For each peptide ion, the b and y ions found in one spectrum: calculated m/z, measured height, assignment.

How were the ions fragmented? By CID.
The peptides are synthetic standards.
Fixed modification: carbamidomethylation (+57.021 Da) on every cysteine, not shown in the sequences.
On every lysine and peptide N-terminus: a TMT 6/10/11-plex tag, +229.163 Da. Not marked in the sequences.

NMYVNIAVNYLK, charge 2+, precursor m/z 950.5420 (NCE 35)
- 344.213 | 21 b1;
- 376.276 | 62 y1;
- 468.789 | 1 y6^2;
- 475.254 | 33 b2;
- 489.360 | 34 y2;
- 582.353 | 1 y8^2;
- 631.887 | 2 y9^2;
- 638.317 | 70 b3;
- 652.423 | 23 y3;
- 737.385 | 64 b4;
- 766.466 | 70 y4;
- 778.939 | 3 y11^2;
- 851.428 | 100 b5;
- 865.534 | 48 y5;
- 964.512 | 57 b6;
- 1035.549 | 58 b7;
- 1049.656 | 25 y7;
- 1134.618 | 40 b8;
- 1163.699 | 68 y8;
- 1248.661 | 22 b9;
- 1262.767 | 49 y9;
- 1411.724 | 19 b10;
- 1425.830 | 26 y10;
- 1524.808 | 27 b11;
- 1556.871 | 12 y11

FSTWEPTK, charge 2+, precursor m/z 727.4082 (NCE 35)
- 376.276 | 23 y1;
- 377.239 | 16 b1;
- 445.253 | 2 y5^2;
- 464.271 | 12 b2;
- 477.323 | 3 y2;
- 565.318 | 9 b3;
- 574.376 | 100 y3;
- 703.419 | 18 y4;
- 751.398 | 22 b4;
- 880.440 | 63 b5;
- 889.498 | 14 y5;
- 977.493 | 2 b6;
- 990.546 | 11 y6;
- 1077.578 | 25 y7;
- 1078.541 | 8 b7

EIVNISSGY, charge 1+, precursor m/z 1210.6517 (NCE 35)
- 359.213 | 11 b1;
- 472.297 | 29 b2;
- 571.365 | 40 b3;
- 640.294 | 2 y6;
- 685.408 | 100 b4;
- 798.492 | 99 b5;
- 885.524 | 44 b6;
- 972.556 | 23 b7;
- 1029.578 | 25 b8

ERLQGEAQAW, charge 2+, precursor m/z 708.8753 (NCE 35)
- 276.134 | 3 y2;
- 359.213 | 4 b1;
- 407.243 | 1 b5^2;
- 471.764 | 16 b6^2;
- 507.283 | 9 b7^2;
- 515.314 | 3 b2;
- 571.312 | 100 b8^2;
- 606.830 | 56 b9^2;
- 628.398 | 3 b3;
- 756.457 | 6 b4;
- 813.478 | 2 b5;
- 902.437 | 1 y8;
- 942.521 | 9 b6;
- 1013.558 | 9 b7;
- 1058.538 | 6 y9;
- 1141.616 | 10 b8;
- 1212.653 | 6 b9

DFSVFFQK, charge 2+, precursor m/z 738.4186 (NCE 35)
- 345.197 | 48 b1;
- 376.276 | 94 y1;
- 399.739 | 3 y4^2;
- 449.273 | 2 y5^2;
- 492.266 | 56 b2;
- 504.334 | 29 y2;
- 566.324 | 10 y7^2;
- 579.298 | 55 b3;
- 651.403 | 84 y3;
- 678.366 | 64 b4;
- 798.471 | 100 y4;
- 825.434 | 48 b5;
- 897.540 | 33 y5;
- 972.503 | 25 b6;
- 984.572 | 45 y6;
- 1100.561 | 32 b7;
- 1131.640 | 42 y7

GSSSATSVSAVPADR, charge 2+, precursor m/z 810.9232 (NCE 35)
- 287.192 | 4 b1;
- 290.146 | 1 y2;
- 374.224 | 6 b2;
- 458.236 | 58 y4;
- 461.256 | 9 b3;
- 548.288 | 15 b4;
- 557.304 | 11 y5;
- 619.325 | 20 b5;
- 628.341 | 9 y6;
- 715.373 | 28 y7;
- 720.373 | 22 b6;
- 814.442 | 3 y8;
- 901.474 | 16 y9;
- 906.473 | 24 b8;
- 993.505 | 17 b9;
- 1002.521 | 22 y10;
- 1064.542 | 42 b10;
- 1073.559 | 14 y11;
- 1160.591 | 14 y12;
- 1163.611 | 100 b11;
- 1247.623 | 12 y13;
- 1331.700 | 2 b13;
- 1334.655 | 8 y14;
- 1446.727 | 54 b14

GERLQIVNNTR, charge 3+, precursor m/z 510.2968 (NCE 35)
- 175.119 | 16 y1;
- 276.167 | 6 y2;
- 287.192 | 29 b1;
- 302.164 | 2 y5^2;
- 343.213 | 6 b4^2;
- 358.706 | 2 y6^2;
- 390.210 | 9 y3;
- 407.243 | 19 b5^2;
- 416.234 | 18 b2;
- 422.735 | 2 y7^2;
- 463.785 | 28 b6^2;
- 479.277 | 20 y8^2;
- 504.252 | 36 y4;
- 513.319 | 10 b7^2;
- 557.328 | 30 y9^2;
- 570.340 | 61 b8^2;
- 572.335 | 3 b3;
- 603.321 | 74 y5;
- 621.849 | 5 y10^2;
- 627.362 | 100 b9^2;
- 677.886 | 51 b10^2;
- 716.405 | 42 y6;
- 813.478 | 2 b5;
- 844.464 | 12 y7;
- 926.562 | 2 b6;
- 957.548 | 9 y8;
- 1025.630 | 2 b7

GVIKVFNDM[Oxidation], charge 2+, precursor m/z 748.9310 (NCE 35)
- 287.192 | 1 b1;
- 386.260 | 4 b2;
- 428.805 | 5 b4^2;
- 478.339 | 6 b5^2;
- 499.344 | 4 b3;
- 551.873 | 8 b6^2;
- 608.895 | 14 b7^2;
- 666.408 | 100 b8^2;
- 856.602 | 3 b4;
- 955.670 | 3 b5;
- 998.518 | 3 y6;
- 1102.739 | 2 b6;
- 1111.602 | 2 y7

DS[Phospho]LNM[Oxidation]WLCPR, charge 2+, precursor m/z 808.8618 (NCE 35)
- 272.172 | 26 y2;
- 345.197 | 100 b1;
- 432.202 | 75 y3;
- 496.726 | 3 y7^2;
- 512.195 | 21 b2;
- 545.286 | 40 y4;
- 553.268 | 4 y8^2;
- 625.280 | 8 b3;
- 636.767 | 8 y9^2;
- 731.366 | 77 y5;
- 739.323 | 33 b4;
- 878.401 | 25 y6;
- 886.358 | 28 b5;
- 992.444 | 45 y7;
- 1072.437 | 18 b6;
- 1105.528 | 89 y8;
- 1185.521 | 50 b7;
- 1272.526 | 63 y9;
- 1345.552 | 28 b8;
- 1442.605 | 4 b9